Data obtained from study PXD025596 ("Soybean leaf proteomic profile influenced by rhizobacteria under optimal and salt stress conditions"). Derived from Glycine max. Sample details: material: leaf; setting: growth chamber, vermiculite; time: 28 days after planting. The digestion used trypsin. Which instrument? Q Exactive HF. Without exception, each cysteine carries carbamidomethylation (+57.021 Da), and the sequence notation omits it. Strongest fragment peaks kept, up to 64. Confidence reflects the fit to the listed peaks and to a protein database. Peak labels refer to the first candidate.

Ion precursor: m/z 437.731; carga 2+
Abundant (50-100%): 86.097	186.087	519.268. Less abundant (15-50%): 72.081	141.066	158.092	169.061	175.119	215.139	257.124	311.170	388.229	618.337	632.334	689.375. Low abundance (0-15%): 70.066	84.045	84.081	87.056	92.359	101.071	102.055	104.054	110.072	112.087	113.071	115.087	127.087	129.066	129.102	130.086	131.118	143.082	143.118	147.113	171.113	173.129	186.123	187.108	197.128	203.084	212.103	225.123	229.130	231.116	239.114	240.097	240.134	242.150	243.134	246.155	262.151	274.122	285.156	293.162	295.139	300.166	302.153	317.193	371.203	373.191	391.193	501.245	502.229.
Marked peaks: 175.119 y1; 246.155 y2; 317.193 y3; 388.229 y4; 519.268 y5; 618.337 y6; 689.375 y7; 186.087 b2; 257.124 b3; 300.166 y3-NH3; 371.203 y4-NH3; 169.061 b2-NH3; 239.114 b3-H2O; 240.097 b3-NH3; 158.092 a2; 229.130 a3; 115.087 AA-CO internal; 143.082 AA internal; 143.118 AV-CO internal; 171.113 AV internal; 203.084 MA internal; 231.116 VM internal; 274.122 MAA internal; 285.156 NAV internal; 302.153 AVM internal; 373.191 AVMA internal; 72.081 V immonium; 87.056 N immonium; 104.054 M immonium; 112.087 R-NH3 immonium
Putative peptide: ANAVMAAAR
Reliability: 99%
Chemical formula: C35H63N13O11S; Calculated mass: 873.4491 Da; Matched intensity: 59%; Backbone bonds with an ion: 7 of 8; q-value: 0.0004; Neutral mass: 873.447 Da; Residues the ladder does not order: A1-N2